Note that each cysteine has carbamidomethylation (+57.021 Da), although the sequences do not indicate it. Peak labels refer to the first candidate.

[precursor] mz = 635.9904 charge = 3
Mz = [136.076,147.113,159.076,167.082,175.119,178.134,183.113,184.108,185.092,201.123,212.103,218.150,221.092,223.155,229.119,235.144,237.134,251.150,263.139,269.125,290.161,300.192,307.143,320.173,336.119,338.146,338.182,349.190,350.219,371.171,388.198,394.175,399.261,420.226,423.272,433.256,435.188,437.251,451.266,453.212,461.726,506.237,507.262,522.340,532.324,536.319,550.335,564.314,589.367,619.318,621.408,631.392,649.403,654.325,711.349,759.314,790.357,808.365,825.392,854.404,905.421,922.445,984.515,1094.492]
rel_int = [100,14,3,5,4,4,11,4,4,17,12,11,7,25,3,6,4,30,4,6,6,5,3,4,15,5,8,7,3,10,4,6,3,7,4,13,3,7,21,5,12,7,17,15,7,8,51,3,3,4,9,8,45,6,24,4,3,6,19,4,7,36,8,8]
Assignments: 147.11 (y1), 218.15 (y2), 349.19 (y3), 420.23 (y4), 507.26 (y5), 654.33 (y6), 711.35 (y7), 825.39 (y8), 922.45 (y9), 461.73 (y9²⁺), 1094.49 (y11), 251.15 (b2), 338.18 (b3), 451.27 (b4), 550.34 (b5), 649.40 (b6), 984.52 (b9), 201.12 (y2-NH3), 808.37 (y8-NH3), 905.42 (y9-NH3), 453.21 (y9-NH3²⁺), 320.17 (b3-H2O), 433.26 (b4-H2O), 532.32 (b5-H2O), 631.39 (b6-H2O), 223.16 (a2), 423.27 (a4), 522.34 (a5), 621.41 (a6), 159.08 (internal SA), 184.11 (internal PN-CO), 212.10 (internal PN), 221.09 (internal YG), 235.14 (internal VY-CO), 263.14 (internal VY), 269.13 (internal PNG), 300.19 (internal SLV), 336.12 (internal YGD), 399.26 (internal SLVV), 435.19 (internal VYGD), 136.08 (imm Y)
Candidates, best first: {"HISLVVYGDPNGFSAMAK": "high"}
Mods: none
Calculated monoisotopic mass: 1904.9455 Da
Error: +2.0 ppm
Bond coverage: 15 of 17
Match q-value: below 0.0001
Source protein: Alpha-aminoadipic semialdehyde synthase, mitochondrial (aass, A0A8C4F600)
Position in protein: 891-908
Organism: Dicentrarchus labrax
Residues the ladder does not order: H1-I2, G8-D9

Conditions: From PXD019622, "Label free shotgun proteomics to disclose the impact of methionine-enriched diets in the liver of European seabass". Organism: Dicentrarchus labrax. Sample details: material: liver; time: 85 days of feeding. The protease used was trypsin. Spectra from Q Exactive.